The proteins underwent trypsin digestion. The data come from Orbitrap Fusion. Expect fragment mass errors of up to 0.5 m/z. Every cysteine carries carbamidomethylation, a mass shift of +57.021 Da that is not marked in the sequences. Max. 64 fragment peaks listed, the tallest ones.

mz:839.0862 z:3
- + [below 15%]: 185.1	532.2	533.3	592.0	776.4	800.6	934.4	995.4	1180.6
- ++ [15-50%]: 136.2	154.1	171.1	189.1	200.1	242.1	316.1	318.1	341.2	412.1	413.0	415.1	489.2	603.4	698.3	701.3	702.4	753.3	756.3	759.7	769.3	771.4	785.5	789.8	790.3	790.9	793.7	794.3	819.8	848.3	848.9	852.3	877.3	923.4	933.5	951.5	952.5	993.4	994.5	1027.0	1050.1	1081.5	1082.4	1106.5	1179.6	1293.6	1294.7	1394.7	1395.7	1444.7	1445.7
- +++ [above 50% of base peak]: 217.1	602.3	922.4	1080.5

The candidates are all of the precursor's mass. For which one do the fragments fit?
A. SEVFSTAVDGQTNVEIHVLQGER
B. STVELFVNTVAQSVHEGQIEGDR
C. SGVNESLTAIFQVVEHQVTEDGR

Answer: A

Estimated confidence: 0.99
Peak identities: 189.1 = a2 | 217.1 = b2 | 316.1 = b3 | 489.2 = y4 | 532.2 = b5-H2O | 602.3 = y5 | 603.4 = y5+i | 698.3 = y12^2 | 701.3 = y6 | 702.4 = y6+i | 790.3 = y14^2 | 848.3 = y15^2 | 951.5 = y8 | 952.5 = y8+i | 993.4 = b10 | 994.5 = b10+i | 1027.0 = y19^2 | 1080.5 = y9 | 1081.5 = y9+i | 1106.5 = b21^2 | 1179.6 = y10 | 1180.6 = y10+i | 1293.6 = y11 | 1394.7 = y12 | 1395.7 = y12+i